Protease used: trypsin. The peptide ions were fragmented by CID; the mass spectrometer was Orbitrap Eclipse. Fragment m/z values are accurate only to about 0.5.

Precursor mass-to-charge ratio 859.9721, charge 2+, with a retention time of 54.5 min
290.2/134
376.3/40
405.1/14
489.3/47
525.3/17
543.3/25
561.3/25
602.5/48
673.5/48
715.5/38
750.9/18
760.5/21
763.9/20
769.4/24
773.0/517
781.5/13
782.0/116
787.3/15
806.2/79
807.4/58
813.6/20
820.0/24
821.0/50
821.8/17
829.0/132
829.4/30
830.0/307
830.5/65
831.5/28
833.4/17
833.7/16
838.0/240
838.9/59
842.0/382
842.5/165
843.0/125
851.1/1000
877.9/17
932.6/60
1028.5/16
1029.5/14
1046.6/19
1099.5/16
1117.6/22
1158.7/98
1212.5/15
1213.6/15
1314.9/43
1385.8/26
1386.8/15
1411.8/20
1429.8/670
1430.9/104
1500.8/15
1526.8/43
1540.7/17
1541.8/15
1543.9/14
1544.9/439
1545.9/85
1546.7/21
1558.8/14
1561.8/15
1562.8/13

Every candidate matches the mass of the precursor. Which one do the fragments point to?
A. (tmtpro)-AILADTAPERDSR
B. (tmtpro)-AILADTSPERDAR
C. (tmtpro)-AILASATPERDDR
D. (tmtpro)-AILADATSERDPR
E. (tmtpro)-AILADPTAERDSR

Candidate C: (tmtpro)-AILASATPERDDR. b and y ions matched to peaks: 9 for A, 9 for B, 20 for C, 9 for D and 8 for E.

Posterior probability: 0.99
Interpreted peaks: y2 290.2, b1 376.3, b2 489.3, y4-H2O 543.3, y4 561.3, b3 602.5, b4 673.5, b11^2 715.5, b5 760.5, y6-H2O 769.4, b12^2 773.0, b6-H2O 813.6, precursor-H2O^2 851.1, b7 932.6, y10 1117.6, b9 1158.7, b10 1314.9, b11 1429.8, b11 M+1 1430.9, b12-H2O 1526.8, b12 1544.9, b12 M+1 1545.9